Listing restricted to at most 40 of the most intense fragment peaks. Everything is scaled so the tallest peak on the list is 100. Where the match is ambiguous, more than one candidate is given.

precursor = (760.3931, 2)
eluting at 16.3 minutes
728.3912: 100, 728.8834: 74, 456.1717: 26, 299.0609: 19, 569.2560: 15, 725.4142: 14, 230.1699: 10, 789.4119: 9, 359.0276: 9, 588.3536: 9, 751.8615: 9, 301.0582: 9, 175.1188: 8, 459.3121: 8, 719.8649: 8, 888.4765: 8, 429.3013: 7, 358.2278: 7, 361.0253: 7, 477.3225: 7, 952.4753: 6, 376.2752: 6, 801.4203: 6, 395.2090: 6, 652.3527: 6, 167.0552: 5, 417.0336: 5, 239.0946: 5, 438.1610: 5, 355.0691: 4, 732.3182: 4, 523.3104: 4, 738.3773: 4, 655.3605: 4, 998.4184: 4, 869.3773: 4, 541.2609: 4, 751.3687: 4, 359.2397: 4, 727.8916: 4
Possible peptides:
  [+229.1629]-QVM[+15.9949]DNAQEALR	90%
Modified residues: a TMT 6/10/11-plex tag on the N-terminus and oxidation on M3
Formula: C59[13C]4H107N18[15N]O22S
Cleavages seen: 4 of 10
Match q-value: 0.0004
Fragment annotation: y1 at 175.1188, intact tag at 230.1699, b1 at 358.2278, y3 at 359.2397, a2 at 429.3013, b4-CH4SO at 655.3605, parent-CH4SO++ at 728.3912, y7 at 801.4203

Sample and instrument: Sample species: Oceanidesulfovibrio marinus. Recorded for this sample: run type: fraction series; strain: CS1; material: cells. Enzyme used for proteolysis: trypsin. The measurements used Q Exactive Plus as the mass spectrometer and HCD for fragmentation.